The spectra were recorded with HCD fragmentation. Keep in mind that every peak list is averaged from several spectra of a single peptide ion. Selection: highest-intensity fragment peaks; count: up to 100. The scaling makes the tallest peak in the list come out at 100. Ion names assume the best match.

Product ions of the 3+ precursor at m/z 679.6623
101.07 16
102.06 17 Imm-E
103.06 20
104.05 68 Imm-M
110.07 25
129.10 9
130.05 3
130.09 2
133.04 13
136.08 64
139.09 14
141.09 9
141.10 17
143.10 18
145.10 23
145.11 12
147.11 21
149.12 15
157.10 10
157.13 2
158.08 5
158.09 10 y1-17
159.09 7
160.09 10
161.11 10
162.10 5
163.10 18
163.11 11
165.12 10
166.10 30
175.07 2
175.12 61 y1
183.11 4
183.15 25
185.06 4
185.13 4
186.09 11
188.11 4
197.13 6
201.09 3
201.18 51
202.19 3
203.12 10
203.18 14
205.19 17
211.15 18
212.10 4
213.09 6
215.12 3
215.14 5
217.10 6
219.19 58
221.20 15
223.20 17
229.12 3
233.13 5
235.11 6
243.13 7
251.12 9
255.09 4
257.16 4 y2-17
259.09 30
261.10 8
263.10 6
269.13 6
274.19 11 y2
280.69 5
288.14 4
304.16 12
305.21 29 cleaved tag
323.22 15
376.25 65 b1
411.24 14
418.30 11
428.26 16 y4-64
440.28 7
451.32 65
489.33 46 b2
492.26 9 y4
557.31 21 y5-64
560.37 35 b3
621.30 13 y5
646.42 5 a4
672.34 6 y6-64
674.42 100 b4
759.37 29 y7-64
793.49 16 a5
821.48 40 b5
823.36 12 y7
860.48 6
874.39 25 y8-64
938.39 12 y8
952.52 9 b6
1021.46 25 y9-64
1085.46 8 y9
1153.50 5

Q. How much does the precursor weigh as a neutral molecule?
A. Using (m/z − 1.00728) × 3, the mass is 2035.965 Da.

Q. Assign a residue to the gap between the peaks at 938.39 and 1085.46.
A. Observed difference: 147.07. Matching residue: phenylalanine (F). Residue mass: 147.07.

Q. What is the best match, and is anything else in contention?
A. [+304.2054]-ALANFMFDSDEAM[+15.9949]VR - 99%

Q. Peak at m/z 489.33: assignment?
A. At m/z 489.33: b2, corresponding to the first 2 residues (AL), charge 1+.

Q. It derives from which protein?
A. Chaperone protein ClpB (clpB, P63284), residues 617 to 631.

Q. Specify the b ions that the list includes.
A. b1, b2, b3, b4, b5 and b6.

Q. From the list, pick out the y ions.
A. y1, y2, y4, y5, y7, y8 and y9.